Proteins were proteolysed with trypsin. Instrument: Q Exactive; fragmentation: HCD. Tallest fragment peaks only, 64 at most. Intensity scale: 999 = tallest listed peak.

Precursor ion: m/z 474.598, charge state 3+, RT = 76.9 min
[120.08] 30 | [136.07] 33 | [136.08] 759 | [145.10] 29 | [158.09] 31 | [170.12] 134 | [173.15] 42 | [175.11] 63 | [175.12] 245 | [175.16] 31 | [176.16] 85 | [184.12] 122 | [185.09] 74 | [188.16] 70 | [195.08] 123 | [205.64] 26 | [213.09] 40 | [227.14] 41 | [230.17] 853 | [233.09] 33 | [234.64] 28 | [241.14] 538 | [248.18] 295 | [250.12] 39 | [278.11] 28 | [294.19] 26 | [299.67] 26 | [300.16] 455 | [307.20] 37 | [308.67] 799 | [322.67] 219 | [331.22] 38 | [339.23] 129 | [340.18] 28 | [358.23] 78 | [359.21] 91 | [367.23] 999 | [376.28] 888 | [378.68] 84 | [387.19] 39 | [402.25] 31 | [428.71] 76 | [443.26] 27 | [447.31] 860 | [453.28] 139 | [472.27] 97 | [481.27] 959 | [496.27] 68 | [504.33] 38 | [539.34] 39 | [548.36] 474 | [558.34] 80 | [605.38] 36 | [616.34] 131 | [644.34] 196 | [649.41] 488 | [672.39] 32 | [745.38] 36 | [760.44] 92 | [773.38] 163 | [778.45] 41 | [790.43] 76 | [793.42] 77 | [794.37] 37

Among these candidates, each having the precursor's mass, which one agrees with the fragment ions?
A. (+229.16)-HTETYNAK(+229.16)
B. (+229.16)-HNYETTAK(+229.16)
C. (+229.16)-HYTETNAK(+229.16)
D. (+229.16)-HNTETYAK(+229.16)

Option B: (+229.16)-HNYETTAK(+229.16).

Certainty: 99%
Peak identities: 367.23 b1, 481.27 b2, 376.28 y1, 447.31 y2, 230.17 cleaved tag, 136.08 imm. Y, 241.14 b2(2+), 649.41 y4, 548.36 y3, 322.67 b3(2+), 644.34 b3, 773.38 b4, 453.28 a2, 616.34 a3, 339.23 a1, 184.12 b1(2+), 760.44 y5-H2O, 378.68 b4-NH3(2+), 428.71 b5-H2O(2+), 778.45 y5, 250.12 internal-NY-CO, 387.19 b4(2+), 745.38 a4, 278.11 internal-NY